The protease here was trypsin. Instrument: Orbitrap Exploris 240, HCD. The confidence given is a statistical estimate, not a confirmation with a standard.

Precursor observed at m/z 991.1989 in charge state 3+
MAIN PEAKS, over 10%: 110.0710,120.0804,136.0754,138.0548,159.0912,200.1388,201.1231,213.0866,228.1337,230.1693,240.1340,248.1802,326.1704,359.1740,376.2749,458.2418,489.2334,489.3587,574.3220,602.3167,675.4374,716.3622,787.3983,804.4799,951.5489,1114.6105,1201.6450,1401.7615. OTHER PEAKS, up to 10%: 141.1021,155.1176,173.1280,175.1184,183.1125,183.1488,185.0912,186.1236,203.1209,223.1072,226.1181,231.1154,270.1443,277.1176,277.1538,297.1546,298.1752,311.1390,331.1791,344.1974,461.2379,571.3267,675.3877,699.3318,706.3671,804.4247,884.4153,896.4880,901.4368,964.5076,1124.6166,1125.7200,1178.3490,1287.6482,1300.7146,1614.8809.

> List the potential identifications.
NIMVIPDLYLNAGGVTVSYFEWLK[TMT6plex] 0.99

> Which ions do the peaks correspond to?
ion	m/z
immonium F	120.0804
immonium Y	136.0754
immonium W	159.0912
internal VT-CO	173.1280
internal VT-H2O	183.1125
internal PD-CO	185.0912
a2	200.1388
internal VT	201.1231
internal MV-CO	203.1209
internal PD	213.0866
b2	228.1337
intact tag	230.1693
internal MV	231.1154
internal FE	277.1176
internal LY	277.1538
internal YF	311.1390
internal IPD	326.1704
a3	331.1791
internal IMV	344.1974
b3	359.1740
y1	376.2749
b4	458.2418
internal PDLY	489.2334
y2	489.3587
b5	571.3267
internal PDLYL	602.3167
y3	675.4374
internal PDLYLN	716.3622
y4	804.4799
b8	896.4880
y5	951.5489
y6	1114.6105
y7	1201.6450
y8	1300.7146
y9	1401.7615
y12	1614.8809